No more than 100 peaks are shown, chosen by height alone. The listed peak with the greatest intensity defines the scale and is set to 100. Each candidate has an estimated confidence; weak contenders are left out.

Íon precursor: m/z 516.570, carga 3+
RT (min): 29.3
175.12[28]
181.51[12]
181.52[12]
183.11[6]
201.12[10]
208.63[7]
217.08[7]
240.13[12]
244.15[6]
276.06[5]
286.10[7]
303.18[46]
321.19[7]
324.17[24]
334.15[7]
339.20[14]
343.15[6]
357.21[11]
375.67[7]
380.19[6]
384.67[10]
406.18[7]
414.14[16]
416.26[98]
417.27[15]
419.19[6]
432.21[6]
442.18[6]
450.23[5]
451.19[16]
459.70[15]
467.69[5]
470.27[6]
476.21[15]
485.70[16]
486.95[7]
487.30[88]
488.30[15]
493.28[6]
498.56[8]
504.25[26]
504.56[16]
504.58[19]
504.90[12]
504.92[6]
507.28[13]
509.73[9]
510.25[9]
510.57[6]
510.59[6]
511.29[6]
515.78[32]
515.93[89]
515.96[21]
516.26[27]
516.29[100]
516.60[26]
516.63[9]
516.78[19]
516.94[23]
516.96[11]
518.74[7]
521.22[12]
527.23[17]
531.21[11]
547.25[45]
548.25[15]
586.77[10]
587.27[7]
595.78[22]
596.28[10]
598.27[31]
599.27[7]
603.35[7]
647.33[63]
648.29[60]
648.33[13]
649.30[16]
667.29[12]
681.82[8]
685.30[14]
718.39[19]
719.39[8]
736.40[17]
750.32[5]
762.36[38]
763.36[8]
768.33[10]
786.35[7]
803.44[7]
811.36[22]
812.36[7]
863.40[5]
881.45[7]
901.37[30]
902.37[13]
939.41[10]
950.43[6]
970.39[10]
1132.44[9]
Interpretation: M[Oxidation]EHIASTDC[Carbamidomethyl]ALQR, probability 0.99
Modified residues: oxidation on M1 and carbamidomethylation on C9 | Calculated monoisotopic mass: 1546.6868 Da | Bond coverage: 10 of 12 | Protein: Uncharacterized protein (CHLRE_12g509100v5, A8IKF1) | Protein positions: 116-128 | Precursor neutral mass: 1546.688 Da | Residues whose order the peaks leave open: M1-H3
Labelled peaks: y1 175.12; y2 303.18; y3 416.26; y3++ 208.63; y4 487.30; y4++ 244.15; y5 647.33; y5++ 324.17; y6 762.36; y7 863.40; y7++ 432.21; y8 950.43; b3 414.14; b4 527.23; b5 598.27; b6 685.30; b6++ 343.15; b7 786.35; b8 901.37; b8++ 451.19; b9++ 531.21; b10 1132.44; y4-NH3 470.27; b6-H2O 667.29; b6-H2O++ 334.15; b7-H2O 768.33; b7-H2O++ 384.67; b8-H2O++ 442.18; precursor-H2O+++ 510.57; internal TD 217.08; internal DC[Carbamidomethyl] 276.06; internal EHI 380.19; y3 isotope 417.27; y4 isotope 488.30; b5 isotope 599.27; y5 isotope 648.33; y6 isotope 763.36; b8 isotope 902.37

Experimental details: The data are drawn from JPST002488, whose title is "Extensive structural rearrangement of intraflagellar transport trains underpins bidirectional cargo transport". The sample originates from Chlamydomonas reinhardtii. The sample: strain: CC-4422 (dhc1b-3, mt+); genotype: dhc1b-3 temperature-sensitive dynein-2 heavy chain mutant; material: cilia; treatment: 34 °C for 10 hours, in situ DSSO cross-linking; medium: Tris-acetate-phosphate (TAP); extract: DSSO cross-linked peptides, size exclusion chromatography fraction; fraction: SEC B12. Digestion: trypsin. The peptides were measured on Orbitrap Eclipse.